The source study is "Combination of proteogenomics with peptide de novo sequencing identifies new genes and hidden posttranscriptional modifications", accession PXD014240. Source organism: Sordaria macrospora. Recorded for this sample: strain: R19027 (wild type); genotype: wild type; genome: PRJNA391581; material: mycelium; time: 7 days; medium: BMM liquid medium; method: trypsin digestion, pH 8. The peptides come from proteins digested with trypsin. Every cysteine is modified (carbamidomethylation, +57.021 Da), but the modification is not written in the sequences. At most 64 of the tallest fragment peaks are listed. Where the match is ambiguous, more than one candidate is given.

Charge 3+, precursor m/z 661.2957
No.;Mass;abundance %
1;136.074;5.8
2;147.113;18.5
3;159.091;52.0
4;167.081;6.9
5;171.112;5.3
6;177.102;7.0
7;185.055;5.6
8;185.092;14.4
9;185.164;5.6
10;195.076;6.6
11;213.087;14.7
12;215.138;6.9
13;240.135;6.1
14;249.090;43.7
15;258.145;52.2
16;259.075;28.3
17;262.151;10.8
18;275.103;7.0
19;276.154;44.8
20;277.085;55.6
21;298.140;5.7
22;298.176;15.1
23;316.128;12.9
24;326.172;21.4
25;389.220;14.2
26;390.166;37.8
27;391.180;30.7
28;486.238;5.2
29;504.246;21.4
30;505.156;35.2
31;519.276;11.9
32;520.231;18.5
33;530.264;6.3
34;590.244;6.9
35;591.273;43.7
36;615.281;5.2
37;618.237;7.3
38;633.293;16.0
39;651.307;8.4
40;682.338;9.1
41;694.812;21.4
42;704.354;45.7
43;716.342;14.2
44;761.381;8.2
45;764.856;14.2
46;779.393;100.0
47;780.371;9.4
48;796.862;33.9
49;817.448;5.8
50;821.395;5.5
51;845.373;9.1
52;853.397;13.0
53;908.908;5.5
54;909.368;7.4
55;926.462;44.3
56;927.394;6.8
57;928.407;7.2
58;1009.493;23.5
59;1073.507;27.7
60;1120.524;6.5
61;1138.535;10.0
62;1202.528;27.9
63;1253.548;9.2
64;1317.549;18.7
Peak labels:
m/z 136.074: Y immonium
m/z 147.113: y1
m/z 159.091: W immonium
m/z 171.112: int IG
m/z 213.087: b2-CH4SO
m/z 249.090: a2
m/z 258.145: y2-H2O
m/z 259.075: b2-H2O
m/z 276.154: y2
m/z 277.085: b2
m/z 316.128: int WE
m/z 326.172: b3-CH4SO
m/z 389.220: int PYK
m/z 390.166: b3
m/z 391.180: y3
m/z 504.246: int PYKD
m/z 519.276: y4
m/z 682.338: y5
m/z 694.812: y10++
m/z 716.342: b6-CH4SO
m/z 761.381: y6-H2O
m/z 764.856: y12-CH4SO++
m/z 779.393: y6
m/z 796.862: y12++
m/z 821.395: y13-CH4SO++
m/z 853.397: y13++
m/z 908.908: y14-H2O++
m/z 909.368: b7
m/z 926.462: y7
m/z 1009.493: y8-CH4SO
m/z 1073.507: y8
m/z 1138.535: y9-CH4SO
m/z 1202.528: y9
Likeliest peptide: M[+15.9949]EIGFWEM[+15.9949]FPYKDEK [confident]
Precursor error: +0.8 ppm
Bond coverage: 12 of 14
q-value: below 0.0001
Protein match: Uncharacterized protein (SMACR_02123, A0A8S8ZW68)
Residues: 432-446
Order not shown by the fragments: M1-E2, G4-F5